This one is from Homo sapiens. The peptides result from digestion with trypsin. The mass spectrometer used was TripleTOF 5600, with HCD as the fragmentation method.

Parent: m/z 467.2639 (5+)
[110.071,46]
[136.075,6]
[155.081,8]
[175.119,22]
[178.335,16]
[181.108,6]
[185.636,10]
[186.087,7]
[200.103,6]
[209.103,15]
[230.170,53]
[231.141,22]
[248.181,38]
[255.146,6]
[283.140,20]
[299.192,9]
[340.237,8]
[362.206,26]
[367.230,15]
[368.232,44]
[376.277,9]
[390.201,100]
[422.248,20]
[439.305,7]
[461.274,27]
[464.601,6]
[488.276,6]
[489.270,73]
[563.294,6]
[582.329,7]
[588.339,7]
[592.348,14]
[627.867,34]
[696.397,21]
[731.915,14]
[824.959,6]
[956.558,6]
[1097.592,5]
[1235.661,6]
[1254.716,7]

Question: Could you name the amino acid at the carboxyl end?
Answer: The residue is arginine (R).

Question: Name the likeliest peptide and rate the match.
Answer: [+229.1629]-C[+57.0215]VVPGQAHAQVTWHK[+229.1629]R
ID confidence: 0.99
Not ruled out: nothing close

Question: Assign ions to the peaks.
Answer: 175.119 y1, 956.558 y5, 592.348 y7^2, 1254.716 y8, 627.867 y8^2, 696.397 y9^2, 464.601 y9^3, 731.915 y10^2, 488.276 y10^3, 582.329 y13^3, 390.201 b1, 489.270 b2, 588.339 b3, 362.206 a1, 461.274 a2, 155.081 int. PG, 181.108 int. AH-CO, 186.087 int. GQ, 200.103 int. QA, 209.103 int. AH, 283.140 int. PGQ, 110.071 Imm-H, 230.170 whole tag

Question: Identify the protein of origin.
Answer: Basement membrane-specific heparan sulfate proteoglycan core protein (HSPG2, P98160), residues 2173 to 2188.